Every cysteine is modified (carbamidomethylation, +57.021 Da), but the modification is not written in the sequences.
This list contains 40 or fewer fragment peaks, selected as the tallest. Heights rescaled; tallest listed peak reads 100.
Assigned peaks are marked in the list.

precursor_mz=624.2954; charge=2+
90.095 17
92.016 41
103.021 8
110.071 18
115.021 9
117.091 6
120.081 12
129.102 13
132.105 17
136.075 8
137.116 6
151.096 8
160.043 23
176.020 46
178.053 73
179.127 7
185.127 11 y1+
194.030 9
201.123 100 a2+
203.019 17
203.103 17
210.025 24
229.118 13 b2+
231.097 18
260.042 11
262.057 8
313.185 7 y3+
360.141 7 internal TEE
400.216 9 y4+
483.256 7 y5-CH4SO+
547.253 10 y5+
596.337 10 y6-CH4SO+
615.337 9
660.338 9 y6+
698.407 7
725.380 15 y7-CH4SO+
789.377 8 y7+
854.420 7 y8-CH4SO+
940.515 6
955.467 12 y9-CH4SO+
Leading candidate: DITEEIM(ox)SGAR(+10)
Conf.: 0.90
Elemental formula: C43[13C]6H84N10[15N]4O21S; Monoisotopic mass: 1246.5739 Da; Precursor mass error: +1.9 ppm; Intensity explained: 34%; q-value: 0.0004; Source protein: Eukaryotic translation initiation factor 4 gamma 1 (EIF4G1, Q04637); Location: 191-201; Organism: Homo sapiens; Measured neutral mass: 1246.576 Da

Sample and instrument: The material is from Homo sapiens. SILAC labelling (light naive, heavy SBP-eIF4A1); streptavidin pulldown from lysates; pulldowns pooled; LC-MS/MS on Q Exactive. Proteins were digested with trypsin. These spectra were measured on Q Exactive.